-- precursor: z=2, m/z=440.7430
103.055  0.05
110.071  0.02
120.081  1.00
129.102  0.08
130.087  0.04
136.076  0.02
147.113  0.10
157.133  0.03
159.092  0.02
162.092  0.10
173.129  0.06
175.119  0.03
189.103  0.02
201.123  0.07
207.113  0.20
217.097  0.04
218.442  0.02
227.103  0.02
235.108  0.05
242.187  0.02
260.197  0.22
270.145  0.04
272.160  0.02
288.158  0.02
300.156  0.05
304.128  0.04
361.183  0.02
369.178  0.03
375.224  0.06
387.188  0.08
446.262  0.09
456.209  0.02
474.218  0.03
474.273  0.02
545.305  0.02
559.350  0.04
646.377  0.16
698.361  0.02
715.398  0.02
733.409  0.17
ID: FSSLADLK
Estimated probability: 99%
Calculated monoisotopic mass: 879.4702 Da | Precursor mass error: +1.4 ppm | Matched intensity: 85% | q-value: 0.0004 | Observed mass: 879.471 Da | Order not shown by the fragments: none
Ion assignments: [(120.081, "imm(F)"), (260.197, "y2"), (207.113, "a2"), (733.409, "y7"), (646.377, "y6"), (147.113, "y1"), (446.262, "y4"), (129.102, "y1-H2O"), (387.188, "int SLAD"), (201.123, "int SL"), (375.224, "y3"), (173.129, "int SL-CO"), (300.156, "int LAD"), (235.108, "b2"), (217.097, "b2-H2O"), (559.350, "y5"), (270.145, "int SSL-H2O"), (130.087, "y1-NH3"), (304.128, "b3-H2O"), (242.187, "y2-H2O"), (715.398, "y7-H2O"), (272.160, "int SLA"), (288.158, "int SSL")]

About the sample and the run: The digestion used trypsin. MS instrument: Q Exactive.